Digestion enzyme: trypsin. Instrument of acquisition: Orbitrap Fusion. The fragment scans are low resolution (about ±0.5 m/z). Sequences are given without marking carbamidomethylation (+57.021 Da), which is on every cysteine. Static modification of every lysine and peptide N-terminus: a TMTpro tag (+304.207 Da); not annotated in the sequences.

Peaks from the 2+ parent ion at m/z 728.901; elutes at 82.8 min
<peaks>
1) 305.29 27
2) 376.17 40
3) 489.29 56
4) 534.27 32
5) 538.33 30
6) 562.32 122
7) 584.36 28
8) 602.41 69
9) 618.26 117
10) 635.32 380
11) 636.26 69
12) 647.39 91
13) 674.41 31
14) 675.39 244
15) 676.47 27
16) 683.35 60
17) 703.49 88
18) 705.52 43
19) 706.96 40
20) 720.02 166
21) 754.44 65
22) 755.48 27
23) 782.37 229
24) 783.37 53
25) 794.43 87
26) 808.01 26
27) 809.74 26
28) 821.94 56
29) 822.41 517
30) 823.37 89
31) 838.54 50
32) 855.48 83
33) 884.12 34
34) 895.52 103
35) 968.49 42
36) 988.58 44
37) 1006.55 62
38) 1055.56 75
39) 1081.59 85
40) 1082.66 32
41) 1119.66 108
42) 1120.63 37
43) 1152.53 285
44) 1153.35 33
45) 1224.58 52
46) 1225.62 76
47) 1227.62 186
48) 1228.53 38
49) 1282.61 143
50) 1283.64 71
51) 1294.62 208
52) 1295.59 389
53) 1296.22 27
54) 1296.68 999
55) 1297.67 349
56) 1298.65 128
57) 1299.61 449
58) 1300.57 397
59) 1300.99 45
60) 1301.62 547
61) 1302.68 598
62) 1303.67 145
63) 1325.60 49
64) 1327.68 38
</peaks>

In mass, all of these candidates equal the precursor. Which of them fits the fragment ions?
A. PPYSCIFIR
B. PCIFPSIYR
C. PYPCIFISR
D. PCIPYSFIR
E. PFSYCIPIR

B, which is PCIFPSIYR. Ion types: b and y; matched: 2 for A, 11 for B, 5 for C, 6 for D and 3 for E.

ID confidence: confident, 99%
Peak labels:
| m/z | ion |
|---|---|
| 822.41 | b4 |
| 635.32 | y5 |
| 675.39 | b3 |
| 782.37 | y6 |
| 720.02 | p-H2O²⁺ |
| 1282.61 | b8 |
| 562.32 | b2 |
| 618.26 | y5-NH3 |
| 1119.66 | b7 |
| 895.52 | y7 |
| 647.39 | a3 |
| 823.37 | b4 isotope |
| 794.43 | a4 |
| 1055.56 | y8 |
| 1283.64 | b8 isotope |
| 636.26 | y5 isotope |
| 1006.55 | b6 |
| 783.37 | y6 isotope |
| 988.58 | b6-H2O |
| 1120.63 | b7 isotope |
| 534.27 | a2 |
| 538.33 | y4 |
| 676.47 | b3 isotope |